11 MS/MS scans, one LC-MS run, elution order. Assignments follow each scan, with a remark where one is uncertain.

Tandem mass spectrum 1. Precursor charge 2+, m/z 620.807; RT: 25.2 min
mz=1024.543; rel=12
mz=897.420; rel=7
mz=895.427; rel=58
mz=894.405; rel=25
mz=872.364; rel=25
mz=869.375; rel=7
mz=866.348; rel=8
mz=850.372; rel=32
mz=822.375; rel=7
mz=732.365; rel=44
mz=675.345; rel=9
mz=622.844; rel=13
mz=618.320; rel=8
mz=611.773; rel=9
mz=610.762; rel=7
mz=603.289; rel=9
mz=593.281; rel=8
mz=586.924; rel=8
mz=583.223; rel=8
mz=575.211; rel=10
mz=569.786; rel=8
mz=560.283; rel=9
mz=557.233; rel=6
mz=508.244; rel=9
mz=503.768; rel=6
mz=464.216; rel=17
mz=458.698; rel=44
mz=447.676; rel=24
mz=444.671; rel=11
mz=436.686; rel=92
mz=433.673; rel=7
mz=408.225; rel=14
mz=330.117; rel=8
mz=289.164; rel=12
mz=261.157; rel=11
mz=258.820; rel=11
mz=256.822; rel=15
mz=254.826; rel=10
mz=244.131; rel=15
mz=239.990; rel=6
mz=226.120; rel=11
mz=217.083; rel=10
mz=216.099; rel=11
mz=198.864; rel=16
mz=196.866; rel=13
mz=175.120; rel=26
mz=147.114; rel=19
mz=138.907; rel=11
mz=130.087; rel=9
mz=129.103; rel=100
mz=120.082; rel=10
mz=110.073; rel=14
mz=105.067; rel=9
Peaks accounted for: 175.120 [y(1) +R], 289.164 [y(2) +N], 618.320 [y(5) +SIE], 675.345 [y(6) +G], 732.365 [y(7) +G], 895.427 [y(8) +Y], 569.786 [y(10) 2+ +DK], 217.083 [b(2) +TD], 508.244 [b(4) +KY], 464.216 [internal-DKYG]
Shortlist:
#1 TDKYGGSIENR selected as M+1, probability 99%
Share of listed intensity explained: 22%

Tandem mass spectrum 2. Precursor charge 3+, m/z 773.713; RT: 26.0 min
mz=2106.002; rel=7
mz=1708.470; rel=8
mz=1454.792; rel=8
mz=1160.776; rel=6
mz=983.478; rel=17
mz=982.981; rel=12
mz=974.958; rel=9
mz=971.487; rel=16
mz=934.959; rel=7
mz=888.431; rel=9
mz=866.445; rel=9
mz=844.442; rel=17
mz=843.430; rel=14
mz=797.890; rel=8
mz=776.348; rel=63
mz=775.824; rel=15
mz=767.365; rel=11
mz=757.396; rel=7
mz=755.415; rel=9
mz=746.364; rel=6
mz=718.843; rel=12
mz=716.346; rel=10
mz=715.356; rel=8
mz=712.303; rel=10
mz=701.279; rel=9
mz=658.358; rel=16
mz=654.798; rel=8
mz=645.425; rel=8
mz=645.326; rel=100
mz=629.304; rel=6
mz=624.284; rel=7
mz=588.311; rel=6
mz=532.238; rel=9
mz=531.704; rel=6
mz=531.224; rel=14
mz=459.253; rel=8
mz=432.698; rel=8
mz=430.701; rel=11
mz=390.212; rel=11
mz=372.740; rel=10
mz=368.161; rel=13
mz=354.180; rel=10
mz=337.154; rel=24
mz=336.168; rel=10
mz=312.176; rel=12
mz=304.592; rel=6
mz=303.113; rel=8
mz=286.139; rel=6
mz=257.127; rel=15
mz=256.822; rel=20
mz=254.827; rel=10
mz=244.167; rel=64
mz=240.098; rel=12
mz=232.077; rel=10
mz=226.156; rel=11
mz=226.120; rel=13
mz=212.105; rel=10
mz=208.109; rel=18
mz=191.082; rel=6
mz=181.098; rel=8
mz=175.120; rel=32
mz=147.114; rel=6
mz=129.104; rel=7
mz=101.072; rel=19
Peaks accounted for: 175.120 [y(1) +R], 312.176 [y(2) +H], 459.253 [y(3) +F], 843.430 [y(6) +QQQ], 971.487 [y(7) +Q], 982.981 [y(15) 2+], 226.120 [b(2) +QP], 354.180 [b(3) +Q], 797.890 [y(12)-NH3 2+], 208.109 [b(2)-H2O], 336.168 [b(3)-H2O], 337.154 [b(3)-NH3], 101.072 [a(1)], 983.478 [y(15) 2+ iso1]
Shortlist:
#1 QPQPQQQQQQQQQQQFHR selected as M+1, probability 80%

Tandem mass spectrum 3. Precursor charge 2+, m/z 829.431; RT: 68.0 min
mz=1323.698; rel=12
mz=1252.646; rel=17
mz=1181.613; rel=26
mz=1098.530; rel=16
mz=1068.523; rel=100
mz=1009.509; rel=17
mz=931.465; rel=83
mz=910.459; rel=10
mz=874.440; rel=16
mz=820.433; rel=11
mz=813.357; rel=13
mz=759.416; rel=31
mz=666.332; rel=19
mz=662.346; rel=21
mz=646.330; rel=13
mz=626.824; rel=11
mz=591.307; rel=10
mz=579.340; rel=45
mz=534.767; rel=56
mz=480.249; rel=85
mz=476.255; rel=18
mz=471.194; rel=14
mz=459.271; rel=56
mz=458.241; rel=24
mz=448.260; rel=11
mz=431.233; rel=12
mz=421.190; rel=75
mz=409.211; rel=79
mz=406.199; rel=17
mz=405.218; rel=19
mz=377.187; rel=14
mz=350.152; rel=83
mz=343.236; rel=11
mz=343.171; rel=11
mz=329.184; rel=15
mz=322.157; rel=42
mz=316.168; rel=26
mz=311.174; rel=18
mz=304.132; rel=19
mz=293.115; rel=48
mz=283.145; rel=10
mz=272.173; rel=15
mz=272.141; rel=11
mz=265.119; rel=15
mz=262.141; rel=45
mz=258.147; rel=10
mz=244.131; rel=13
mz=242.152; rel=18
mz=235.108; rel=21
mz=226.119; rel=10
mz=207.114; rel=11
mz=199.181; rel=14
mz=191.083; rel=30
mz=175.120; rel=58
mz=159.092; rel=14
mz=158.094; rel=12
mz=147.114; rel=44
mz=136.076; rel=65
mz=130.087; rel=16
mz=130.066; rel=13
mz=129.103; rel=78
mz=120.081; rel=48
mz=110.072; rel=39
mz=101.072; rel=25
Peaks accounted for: 175.120 [y(1) +R], 431.233 [y(3) +QQ], 646.330 [y(5) +SQ], 759.416 [y(6) +L], 874.440 [y(7) +D], 931.465 [y(8) +G], 1068.523 [y(9) +H], 534.767 [y(9) 2+], 1181.613 [y(10) +I], 591.307 [y(10) 2+], 1252.646 [y(11) +A], 626.824 [y(11) 2+], 1323.698 [y(12) +A], 662.346 [y(12) 2+], 235.108 [b(2) +FS], 405.218 [b(4) +VA], 476.255 [b(5) +A], 158.094 [y(1)-NH3], 316.168 [b(3)-H2O], 458.241 [b(5)-H2O], 207.114 [a(2)], 448.260 [a(5)], 242.152 [internal-VAA], 258.147 [internal-SVA], 311.174 [internal-LSQ-H2O], 329.184 [internal-LSQ], 101.072 [Imm-Q], 110.072 [Imm-H], 120.081 [Imm-F]
Shortlist:
#1 FSVAAIHGDLSQQQR selected as M+1, probability 99%
Share of listed intensity explained: 42%

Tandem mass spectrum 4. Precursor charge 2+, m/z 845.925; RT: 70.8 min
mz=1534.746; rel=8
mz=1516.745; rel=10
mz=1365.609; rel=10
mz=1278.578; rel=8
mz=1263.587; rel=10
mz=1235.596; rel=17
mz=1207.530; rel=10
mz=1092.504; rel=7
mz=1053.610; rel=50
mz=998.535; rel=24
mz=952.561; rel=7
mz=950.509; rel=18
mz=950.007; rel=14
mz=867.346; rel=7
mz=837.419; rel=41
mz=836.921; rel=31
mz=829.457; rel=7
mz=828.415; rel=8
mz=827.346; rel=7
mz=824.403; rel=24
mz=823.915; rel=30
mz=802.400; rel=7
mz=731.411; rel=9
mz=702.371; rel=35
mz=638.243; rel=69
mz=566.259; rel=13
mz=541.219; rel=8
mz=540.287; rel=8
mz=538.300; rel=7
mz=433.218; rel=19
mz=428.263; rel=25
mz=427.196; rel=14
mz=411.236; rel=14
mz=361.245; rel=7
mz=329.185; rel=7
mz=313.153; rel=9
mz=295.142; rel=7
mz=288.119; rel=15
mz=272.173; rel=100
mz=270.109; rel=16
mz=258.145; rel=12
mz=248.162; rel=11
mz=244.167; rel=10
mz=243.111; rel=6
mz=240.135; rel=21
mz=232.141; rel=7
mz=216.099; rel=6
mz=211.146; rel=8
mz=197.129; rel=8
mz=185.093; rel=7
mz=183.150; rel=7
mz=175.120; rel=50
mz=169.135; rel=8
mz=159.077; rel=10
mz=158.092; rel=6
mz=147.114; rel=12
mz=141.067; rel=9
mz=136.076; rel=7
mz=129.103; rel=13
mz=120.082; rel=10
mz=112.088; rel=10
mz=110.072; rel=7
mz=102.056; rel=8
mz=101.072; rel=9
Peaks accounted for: 175.120 [y(1) +R], 232.141 [y(2) +G], 428.263 [y(4) +PV], 952.561 [y(10)], 1053.610 [y(11) +T], 702.371 [y(14) 2+ +VND[+21.9819]], 159.077 [b(2) +GT], 288.119 [b(3) +E], 638.243 [b(6) +VND[+21.9819]], 867.346 [b(9) +TGA], 1263.587 [b(13)], 1516.745 [b(16) +PVG], 158.092 [y(1)-NH3], 411.236 [y(4)-NH3], 141.067 [b(2)-H2O], 270.109 [b(3)-H2O], 1235.596 [a(13)], 836.921 [parent-H2O 2+], 837.419 [parent-NH3 2+], 169.135 [internal-VP-CO], 183.150 [internal-PI-CO], 197.129 [internal-VP], 211.146 [internal-PI], 102.056 [Imm-E], 112.088 [Imm-R-NH3]
Shortlist:
#1 GTEVNDTGAPISVPVGR + a sodium ion in place of a proton (+21.982 Da) (site open), probability 90%

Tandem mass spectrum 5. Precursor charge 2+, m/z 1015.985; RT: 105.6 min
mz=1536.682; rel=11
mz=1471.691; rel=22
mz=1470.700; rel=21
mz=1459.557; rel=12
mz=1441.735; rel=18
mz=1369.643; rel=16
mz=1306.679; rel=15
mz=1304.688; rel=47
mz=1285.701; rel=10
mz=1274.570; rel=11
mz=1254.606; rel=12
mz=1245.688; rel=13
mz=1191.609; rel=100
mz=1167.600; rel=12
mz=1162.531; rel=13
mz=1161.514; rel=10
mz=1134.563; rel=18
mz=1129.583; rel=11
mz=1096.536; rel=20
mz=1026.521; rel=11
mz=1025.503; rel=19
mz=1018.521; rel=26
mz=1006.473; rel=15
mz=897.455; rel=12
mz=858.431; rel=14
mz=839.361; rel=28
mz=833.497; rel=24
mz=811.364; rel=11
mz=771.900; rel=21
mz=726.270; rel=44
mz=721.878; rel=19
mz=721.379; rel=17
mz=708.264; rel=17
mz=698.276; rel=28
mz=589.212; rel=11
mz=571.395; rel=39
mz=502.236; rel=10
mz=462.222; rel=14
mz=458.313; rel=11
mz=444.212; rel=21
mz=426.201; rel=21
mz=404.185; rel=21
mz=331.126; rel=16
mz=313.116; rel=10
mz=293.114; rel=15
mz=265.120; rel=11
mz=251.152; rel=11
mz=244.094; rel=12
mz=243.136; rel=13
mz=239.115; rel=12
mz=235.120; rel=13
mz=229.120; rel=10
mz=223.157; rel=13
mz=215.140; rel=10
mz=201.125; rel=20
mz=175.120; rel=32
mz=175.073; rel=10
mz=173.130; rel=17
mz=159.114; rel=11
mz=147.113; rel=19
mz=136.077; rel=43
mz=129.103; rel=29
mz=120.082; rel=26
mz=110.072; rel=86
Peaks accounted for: 147.113 [y(1) +K], 897.455 [y(8)], 1025.503 [y(10) +GA], 1096.536 [y(11) +A], 1167.600 [y(12) +A], 1254.606 [y(13) +S], 1369.643 [y(14) +D], 1470.700 [y(15) +T], 175.073 [b(2) +SS], 462.222 [b(5) +SSL], 1006.473 [b(11)], 129.103 [y(1)-H2O], 244.094 [b(3)-H2O], 331.126 [b(4)-H2O], 444.212 [b(5)-H2O], 120.082 [Imm-F], 1471.691 [y(15) iso1]
Shortlist:
#1 SSSSLVTDSAAGATAFSC[+57.0215]ALK, probability 90%
Share of listed intensity explained: 23%

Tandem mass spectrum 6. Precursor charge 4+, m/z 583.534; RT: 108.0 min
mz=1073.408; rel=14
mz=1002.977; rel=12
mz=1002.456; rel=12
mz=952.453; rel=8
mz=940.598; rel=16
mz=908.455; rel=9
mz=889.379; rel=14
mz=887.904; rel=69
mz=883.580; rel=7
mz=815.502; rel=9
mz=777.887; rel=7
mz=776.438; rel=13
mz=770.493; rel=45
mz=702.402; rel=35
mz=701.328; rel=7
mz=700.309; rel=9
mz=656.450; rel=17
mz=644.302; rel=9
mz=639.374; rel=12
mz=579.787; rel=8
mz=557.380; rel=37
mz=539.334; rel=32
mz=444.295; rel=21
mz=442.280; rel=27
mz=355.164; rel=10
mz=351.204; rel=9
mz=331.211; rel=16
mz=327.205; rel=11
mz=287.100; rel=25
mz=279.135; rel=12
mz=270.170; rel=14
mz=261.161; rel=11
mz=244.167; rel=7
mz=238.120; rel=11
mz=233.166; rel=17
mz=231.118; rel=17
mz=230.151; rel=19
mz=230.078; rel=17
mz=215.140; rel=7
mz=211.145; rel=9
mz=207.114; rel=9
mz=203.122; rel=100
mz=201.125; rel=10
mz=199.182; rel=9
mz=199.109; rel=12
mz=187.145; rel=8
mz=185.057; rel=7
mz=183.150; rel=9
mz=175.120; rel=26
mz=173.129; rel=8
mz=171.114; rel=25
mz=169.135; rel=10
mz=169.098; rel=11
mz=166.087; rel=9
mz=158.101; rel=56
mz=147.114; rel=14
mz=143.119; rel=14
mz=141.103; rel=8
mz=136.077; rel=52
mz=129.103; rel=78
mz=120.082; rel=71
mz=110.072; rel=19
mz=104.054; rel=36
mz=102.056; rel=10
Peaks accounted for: 175.120 [y(1) +R], 442.280 [y(4) +PLG], 539.334 [y(5) +P], 270.170 [y(5) 2+], 702.402 [y(6) +Y], 579.787 [y(10) 2+], 644.302 [y(11) 2+ +E], 887.904 [y(15) 2+], 231.118 [b(2) +MV], 203.122 [a(2)], 327.205 [internal-PTK], 102.056 [Imm-E], 104.054 [Imm-M], 120.082 [Imm-F], 136.077 [Imm-Y]
Shortlist:
#1 MVPTKPMC[+57.0215]VEAFTDYPPLGR with a sodium ion in place of a proton (+21.982 Da); the site is not settled, probability 40%

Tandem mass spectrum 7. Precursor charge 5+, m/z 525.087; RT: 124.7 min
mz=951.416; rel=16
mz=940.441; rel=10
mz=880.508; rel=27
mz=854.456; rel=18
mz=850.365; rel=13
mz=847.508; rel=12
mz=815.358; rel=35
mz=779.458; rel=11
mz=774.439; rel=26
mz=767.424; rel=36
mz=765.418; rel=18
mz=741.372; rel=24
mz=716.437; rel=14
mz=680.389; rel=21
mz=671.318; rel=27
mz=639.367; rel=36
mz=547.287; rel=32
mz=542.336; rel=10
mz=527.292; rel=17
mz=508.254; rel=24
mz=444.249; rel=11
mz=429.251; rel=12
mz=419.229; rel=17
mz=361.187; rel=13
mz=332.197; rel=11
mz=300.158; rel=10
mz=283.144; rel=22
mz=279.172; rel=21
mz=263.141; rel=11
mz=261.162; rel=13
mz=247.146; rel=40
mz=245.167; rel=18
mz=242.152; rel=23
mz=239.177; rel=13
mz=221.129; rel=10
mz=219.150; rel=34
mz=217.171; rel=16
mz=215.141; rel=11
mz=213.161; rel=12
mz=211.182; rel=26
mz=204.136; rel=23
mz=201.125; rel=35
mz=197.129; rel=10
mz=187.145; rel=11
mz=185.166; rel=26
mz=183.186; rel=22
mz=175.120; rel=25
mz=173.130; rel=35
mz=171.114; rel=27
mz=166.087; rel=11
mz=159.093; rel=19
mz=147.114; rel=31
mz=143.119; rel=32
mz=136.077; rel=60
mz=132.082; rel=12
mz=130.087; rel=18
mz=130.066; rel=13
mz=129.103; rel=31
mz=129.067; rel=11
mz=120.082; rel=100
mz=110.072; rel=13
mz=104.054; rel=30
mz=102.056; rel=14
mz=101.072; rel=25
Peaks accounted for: 147.114 [y(1) +K], 204.136 [y(2) +G], 332.197 [y(4) +GA], 419.229 [y(5) +S], 547.287 [y(7) +GA], 213.161 [b(2) +VI], 129.103 [y(1)-H2O], 130.087 [y(1)-NH3], 185.166 [a(2)], 101.072 [Imm-Q], 104.054 [Imm-M], 110.072 [Imm-H], 159.093 [Imm-W]
Shortlist:
#1 VILDHVDGWVKPGQITALMGASGAGK selected as M+1, probability 60%

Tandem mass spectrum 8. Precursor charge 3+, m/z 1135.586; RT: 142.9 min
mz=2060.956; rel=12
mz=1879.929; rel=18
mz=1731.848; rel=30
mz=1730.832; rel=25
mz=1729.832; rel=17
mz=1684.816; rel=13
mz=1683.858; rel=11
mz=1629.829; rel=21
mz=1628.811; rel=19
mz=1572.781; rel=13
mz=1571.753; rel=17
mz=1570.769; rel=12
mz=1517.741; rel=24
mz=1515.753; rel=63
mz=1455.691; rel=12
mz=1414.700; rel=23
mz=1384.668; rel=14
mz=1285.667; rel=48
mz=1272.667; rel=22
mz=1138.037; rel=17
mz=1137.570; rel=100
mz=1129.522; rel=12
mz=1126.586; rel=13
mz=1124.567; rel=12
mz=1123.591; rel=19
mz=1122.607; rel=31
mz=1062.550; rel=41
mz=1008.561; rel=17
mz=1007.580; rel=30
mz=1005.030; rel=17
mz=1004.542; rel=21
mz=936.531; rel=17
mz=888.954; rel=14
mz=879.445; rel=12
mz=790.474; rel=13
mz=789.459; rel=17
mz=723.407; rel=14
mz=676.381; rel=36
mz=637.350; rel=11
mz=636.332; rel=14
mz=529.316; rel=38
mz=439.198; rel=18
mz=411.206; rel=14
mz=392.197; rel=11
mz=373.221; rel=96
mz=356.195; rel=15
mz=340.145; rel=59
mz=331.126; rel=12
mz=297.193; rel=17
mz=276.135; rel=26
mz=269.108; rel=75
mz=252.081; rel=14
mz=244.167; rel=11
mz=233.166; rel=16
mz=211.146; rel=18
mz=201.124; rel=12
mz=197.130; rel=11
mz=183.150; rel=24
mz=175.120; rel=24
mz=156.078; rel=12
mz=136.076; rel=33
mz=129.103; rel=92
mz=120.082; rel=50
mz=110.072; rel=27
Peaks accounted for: 175.120 [y(1) +R], 373.221 [y(3) +PT], 529.316 [y(5) +GV], 676.381 [y(6) +F], 789.459 [y(7) +L], 936.531 [y(8) +F], 1007.580 [y(9) +A], 1122.607 [y(10) +D], 1285.667 [y(11) +Y], 1414.700 [y(12) +E], 1515.753 [y(13) +T], 1628.811 [y(14) +L], 269.108 [b(2) +MH], 340.145 [b(3) +A], 636.332 [b(6) +PAK], 1062.550 [b(10)], 1272.667 [b(12) +PI], 356.195 [y(3)-NH3], 879.445 [b(17)-NH3 2+], 183.150 [internal-IP-CO], 197.130 [internal-VP], 211.146 [internal-IP], 297.193 [internal-PAK], 331.126 [internal-TND], 110.072 [Imm-H], 120.082 [Imm-F], 136.076 [Imm-Y]
Shortlist:
#1 MHAPAKPTDIPIATNDTLTEYDAFLFGVPTR selected as M+2, probability 95%
Share of listed intensity explained: 54%

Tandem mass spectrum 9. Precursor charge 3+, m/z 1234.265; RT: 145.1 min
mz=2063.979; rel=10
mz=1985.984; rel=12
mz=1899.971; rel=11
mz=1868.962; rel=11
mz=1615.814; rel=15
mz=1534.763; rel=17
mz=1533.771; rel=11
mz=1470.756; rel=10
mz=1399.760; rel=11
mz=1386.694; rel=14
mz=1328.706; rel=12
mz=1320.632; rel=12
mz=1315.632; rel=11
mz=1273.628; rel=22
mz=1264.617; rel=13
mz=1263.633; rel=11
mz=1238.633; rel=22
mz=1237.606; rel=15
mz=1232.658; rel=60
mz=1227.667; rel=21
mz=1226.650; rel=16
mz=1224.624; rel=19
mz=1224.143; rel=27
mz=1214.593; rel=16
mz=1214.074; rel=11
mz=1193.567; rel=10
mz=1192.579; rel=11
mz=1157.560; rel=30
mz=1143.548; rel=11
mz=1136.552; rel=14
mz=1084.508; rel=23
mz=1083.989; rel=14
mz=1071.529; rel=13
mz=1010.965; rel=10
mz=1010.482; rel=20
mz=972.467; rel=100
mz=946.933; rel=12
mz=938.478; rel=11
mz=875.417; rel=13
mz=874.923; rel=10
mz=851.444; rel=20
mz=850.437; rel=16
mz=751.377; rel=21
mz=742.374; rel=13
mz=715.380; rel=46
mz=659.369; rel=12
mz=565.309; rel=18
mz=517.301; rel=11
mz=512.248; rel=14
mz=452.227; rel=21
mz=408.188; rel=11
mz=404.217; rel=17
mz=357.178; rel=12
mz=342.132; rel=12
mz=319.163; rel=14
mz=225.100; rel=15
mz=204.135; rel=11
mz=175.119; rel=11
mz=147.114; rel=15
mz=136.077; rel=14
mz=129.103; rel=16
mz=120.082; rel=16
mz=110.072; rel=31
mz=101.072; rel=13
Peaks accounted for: 147.114 [y(1) +K], 204.135 [y(2) +G], 319.163 [y(3) +D], 715.380 [y(6) +PWL], 875.417 [y(7) +C[+57.0215]], 972.467 [y(8) +P], 1071.529 [y(9) +V], 1273.628 [y(11) +TT], 1386.694 [y(12) +I], 1533.771 [y(13) +F], 1192.579 [b(11)], 1263.633 [b(12) +A], 1320.632 [b(13) +G], 1010.482 [b(20) 2+], 1083.989 [b(21) 2+ +F], 1214.074 [b(23) 2+ +FI], 1264.617 [b(24) 2+ +T], 129.103 [y(1)-H2O], 225.100 [a(2)], 101.072 [Imm-Q], 110.072 [Imm-H], 120.082 [Imm-F], 1534.763 [y(13) iso1]
Shortlist:
#1 HDRPGLLSMANAGPNTN[+0.9840]GSQFFITTVPC[+57.0215]PWLDGK selected as M+1, probability 70%
#2 HDRPGLLSMANAGPN[+0.9840]TNGSQFFITTVPC[+57.0215]PWLDGK selected as M+1, probability 10%

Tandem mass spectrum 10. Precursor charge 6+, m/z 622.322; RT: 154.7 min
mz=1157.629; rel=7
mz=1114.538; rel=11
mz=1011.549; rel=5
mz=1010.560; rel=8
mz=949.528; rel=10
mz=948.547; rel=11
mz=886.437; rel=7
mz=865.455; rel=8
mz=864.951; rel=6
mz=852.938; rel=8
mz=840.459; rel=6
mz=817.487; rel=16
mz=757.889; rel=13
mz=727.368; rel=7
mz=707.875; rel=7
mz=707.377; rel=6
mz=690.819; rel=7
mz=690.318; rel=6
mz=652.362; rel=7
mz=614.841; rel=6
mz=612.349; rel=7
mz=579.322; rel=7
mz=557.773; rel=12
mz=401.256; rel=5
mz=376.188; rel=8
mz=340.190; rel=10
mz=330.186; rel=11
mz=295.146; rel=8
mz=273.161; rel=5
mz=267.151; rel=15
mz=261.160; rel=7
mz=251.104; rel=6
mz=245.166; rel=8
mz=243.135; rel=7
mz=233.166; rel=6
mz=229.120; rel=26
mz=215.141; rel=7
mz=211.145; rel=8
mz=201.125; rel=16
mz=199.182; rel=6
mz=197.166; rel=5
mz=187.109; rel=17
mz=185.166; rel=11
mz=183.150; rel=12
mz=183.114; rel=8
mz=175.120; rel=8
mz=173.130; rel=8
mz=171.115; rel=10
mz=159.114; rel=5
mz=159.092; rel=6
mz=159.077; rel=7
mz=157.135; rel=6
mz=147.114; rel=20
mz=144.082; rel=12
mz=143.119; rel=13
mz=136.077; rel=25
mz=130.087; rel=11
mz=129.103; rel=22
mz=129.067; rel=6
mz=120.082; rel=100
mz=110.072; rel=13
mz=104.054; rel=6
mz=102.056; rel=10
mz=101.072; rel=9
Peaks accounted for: 147.114 [y(1) +K], 612.349 [y(5)], 727.368 [y(6) +D], 840.459 [y(7) +L], 1010.560 [y(9) +GL], 1157.629 [y(10) +F], 579.322 [y(10) 2+], 614.841 [y(11) 2+ +A], 864.951 [y(17) 2+], 229.120 [b(2) +LD], 1114.538 [b(11)], 557.773 [b(11) 2+], 129.103 [y(1)-H2O], 130.087 [y(1)-NH3], 201.125 [a(2)], 340.190 [internal-PLE], 376.188 [internal-FLD], 101.072 [Imm-Q], 102.056 [Imm-E], 104.054 [Imm-M], 110.072 [Imm-H], 120.082 [Imm-F], 865.455 [y(17) 2+ iso1]
Shortlist:
#1 LDAGMRPGSTQPLEFLDVAGGTGDIAFGLLDHAEKK selected as M+2, probability 90%
Share of listed intensity explained: 48%

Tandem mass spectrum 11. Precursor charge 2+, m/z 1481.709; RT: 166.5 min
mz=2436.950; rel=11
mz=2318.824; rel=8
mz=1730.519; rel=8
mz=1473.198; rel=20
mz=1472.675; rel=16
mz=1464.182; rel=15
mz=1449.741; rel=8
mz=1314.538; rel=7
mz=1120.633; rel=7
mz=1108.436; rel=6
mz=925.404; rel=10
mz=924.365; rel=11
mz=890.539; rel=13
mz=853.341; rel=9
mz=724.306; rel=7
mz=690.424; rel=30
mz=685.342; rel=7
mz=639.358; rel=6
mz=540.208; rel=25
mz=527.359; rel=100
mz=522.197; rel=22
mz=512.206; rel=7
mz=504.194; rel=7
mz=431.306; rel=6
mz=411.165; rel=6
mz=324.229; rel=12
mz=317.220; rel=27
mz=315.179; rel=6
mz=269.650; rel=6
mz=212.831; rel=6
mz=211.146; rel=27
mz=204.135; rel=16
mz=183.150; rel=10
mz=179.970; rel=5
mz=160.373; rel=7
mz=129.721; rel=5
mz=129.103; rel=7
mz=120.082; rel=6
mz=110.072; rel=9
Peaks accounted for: 204.135 [y(2) +GK], 317.220 [y(3) +I], 527.359 [y(5) +PL], 690.424 [y(6) +Y], 890.539 [y(8) +SL], 540.208 [b(5)], 853.341 [b(8) +PSE], 924.365 [b(9) +A], 1314.538 [b(12) +FNE], 129.103 [y(1)-H2O], 522.197 [b(5)-H2O], 1473.198 [parent-NH3 2+], 183.150 [internal-PL-CO], 211.146 [internal-PL], 324.229 [internal-PLI], 411.165 [internal-N[+0.9840]GHT], 110.072 [Imm-H], 120.082 [Imm-F]
Shortlist:
#1 EN[+0.9840]GHTPSEAFNETVEEATQSLYPLIGK, probability 85%
Share of listed intensity explained: 68%

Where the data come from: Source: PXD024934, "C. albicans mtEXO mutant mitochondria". Sampled organism(s): Candida albicans. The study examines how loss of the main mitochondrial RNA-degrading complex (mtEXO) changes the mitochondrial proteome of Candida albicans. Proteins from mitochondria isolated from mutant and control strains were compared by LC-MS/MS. Recorded for this sample: material: isolated mitochondria; extract: FASP trypsin digest. Peptides were produced with trypsin as the protease. Note that the data were acquired on LTQ Orbitrap Elite with HCD fragmentation.